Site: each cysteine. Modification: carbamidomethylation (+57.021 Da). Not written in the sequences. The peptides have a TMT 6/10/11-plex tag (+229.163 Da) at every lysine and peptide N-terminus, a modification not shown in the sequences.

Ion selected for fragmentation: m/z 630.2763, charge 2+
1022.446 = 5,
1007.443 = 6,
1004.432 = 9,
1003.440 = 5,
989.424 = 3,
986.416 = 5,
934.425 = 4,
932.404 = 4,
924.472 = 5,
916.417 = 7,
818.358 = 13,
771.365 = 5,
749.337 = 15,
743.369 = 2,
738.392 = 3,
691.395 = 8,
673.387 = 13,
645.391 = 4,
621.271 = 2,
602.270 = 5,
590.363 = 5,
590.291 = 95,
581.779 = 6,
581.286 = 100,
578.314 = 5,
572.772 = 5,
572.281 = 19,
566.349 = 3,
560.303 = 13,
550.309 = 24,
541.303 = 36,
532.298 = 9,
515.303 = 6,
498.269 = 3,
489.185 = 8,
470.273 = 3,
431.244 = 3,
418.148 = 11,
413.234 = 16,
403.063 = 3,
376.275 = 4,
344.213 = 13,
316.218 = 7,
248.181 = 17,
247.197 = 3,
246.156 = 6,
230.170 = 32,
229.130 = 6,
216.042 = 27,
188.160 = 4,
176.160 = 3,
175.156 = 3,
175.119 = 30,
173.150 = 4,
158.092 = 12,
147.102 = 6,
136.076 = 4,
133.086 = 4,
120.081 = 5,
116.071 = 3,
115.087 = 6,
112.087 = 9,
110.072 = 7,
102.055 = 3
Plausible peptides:
1) NS[Phospho]FLY[Phospho]AR [99%]
Monoisotopic mass: 1258.5351 Da
Error: +2.3 ppm
Cleavages seen: 6 of 6
Protein: Actin filament-associated protein 1-like 1 (AFAP1L1, Q8TED9)
Measured neutral mass: 1258.538 Da
Assignments: 112.09 immonium R-NH3; 120.08 immonium F; 136.08 immonium Y; 158.09 y1-NH3; 175.12 y1; 216.04 immonium Y(ph); 229.13 y2-NH3; 230.17 cleaved tag; 246.16 y2; 316.22 a1; 344.21 b1; 413.23 b2-H3PO4; 489.19 y3; 560.30 b3-H3PO4; 581.29 prec-H3PO4^2; 602.27 y4; 621.27 prec-H2O^2; 673.39 b4-H3PO4; 743.37 a4; 749.34 y5; 771.37 b4; 818.36 y6-H3PO4; 916.42 b5-H3PO4

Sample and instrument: Sample origin: Homo sapiens. Sample details: strain: patient-derived xenograft line GBM84; material: glioblastoma xenograft tumour tissue; health: glioblastoma; method: TMT6plex labelling. Digestion enzyme: trypsin. The experiment used HCD for fragmentation.